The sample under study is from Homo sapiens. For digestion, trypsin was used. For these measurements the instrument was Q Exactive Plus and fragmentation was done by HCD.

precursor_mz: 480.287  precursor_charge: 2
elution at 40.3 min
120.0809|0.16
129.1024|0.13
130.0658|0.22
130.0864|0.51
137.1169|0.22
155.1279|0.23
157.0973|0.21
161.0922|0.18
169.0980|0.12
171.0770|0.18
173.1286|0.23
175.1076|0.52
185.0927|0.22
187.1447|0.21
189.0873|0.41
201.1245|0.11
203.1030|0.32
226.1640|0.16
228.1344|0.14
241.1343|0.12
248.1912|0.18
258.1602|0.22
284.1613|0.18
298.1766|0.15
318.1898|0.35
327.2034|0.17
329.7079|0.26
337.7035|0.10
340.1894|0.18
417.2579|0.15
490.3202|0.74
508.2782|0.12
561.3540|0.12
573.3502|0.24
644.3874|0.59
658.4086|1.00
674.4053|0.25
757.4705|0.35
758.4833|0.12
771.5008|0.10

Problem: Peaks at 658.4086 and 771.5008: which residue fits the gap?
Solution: Gap: 113.0922 | Match: leucine or isoleucine (L/I) | Residue mass: 113.0841

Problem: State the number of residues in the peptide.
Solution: Residues: 9.

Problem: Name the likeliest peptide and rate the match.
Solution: TSIPAPLEK[Label:2H(4)]
Assignment confidence: 98%

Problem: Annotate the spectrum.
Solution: 490.3202 [y4], 561.3540 [y5], 658.4086 [y6], 329.7079 [y6^2], 771.5008 [y7], 189.0873 [b2], 171.0770 [b2-H2O], 284.1613 [b3-H2O], 161.0922 [a2], 298.1766 [SIP internal], 340.1894 [PLE internal], 508.2782 [PAPLE internal]